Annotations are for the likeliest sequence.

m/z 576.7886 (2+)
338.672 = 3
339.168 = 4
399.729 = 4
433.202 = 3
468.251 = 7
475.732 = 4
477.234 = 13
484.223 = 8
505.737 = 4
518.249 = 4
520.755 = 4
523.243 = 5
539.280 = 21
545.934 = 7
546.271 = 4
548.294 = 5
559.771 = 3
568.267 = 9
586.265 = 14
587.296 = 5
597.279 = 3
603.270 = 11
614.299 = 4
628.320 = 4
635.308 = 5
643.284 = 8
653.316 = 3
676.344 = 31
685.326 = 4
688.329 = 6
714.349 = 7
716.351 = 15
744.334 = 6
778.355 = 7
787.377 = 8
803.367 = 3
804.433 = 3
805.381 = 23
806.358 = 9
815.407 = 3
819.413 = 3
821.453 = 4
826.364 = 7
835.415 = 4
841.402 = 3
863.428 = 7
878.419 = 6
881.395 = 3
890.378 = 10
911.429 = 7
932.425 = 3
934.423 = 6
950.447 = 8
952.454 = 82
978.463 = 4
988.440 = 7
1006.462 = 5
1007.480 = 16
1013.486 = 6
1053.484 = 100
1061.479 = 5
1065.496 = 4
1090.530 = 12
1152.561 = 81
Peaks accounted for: y4 468.251, y5 +A 539.280, y6 +H 676.344, y6++ 338.672, y7 +E 805.381, y8 +F 952.454, y9 +T 1053.484, b4 477.234, b5 +H 614.299, b6 +A 685.326, b9 +TGY 1006.462, y7-H2O 787.377, y9-H2O++ 518.249, b9-H2O 988.440, a9 978.463, prec-NH3++ 568.267, prec 1152.561
Leading candidate: VTFEHATGYK, confident, 99%
Calculated monoisotopic mass: 1151.5611 Da
Intensity explained: 59%
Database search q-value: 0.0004
Observed mass: 1151.563 Da
Stretches of unproven order: T7-Y9

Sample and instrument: The enzyme used for digestion was trypsin. Mass spectrometer: timsTOF Pro.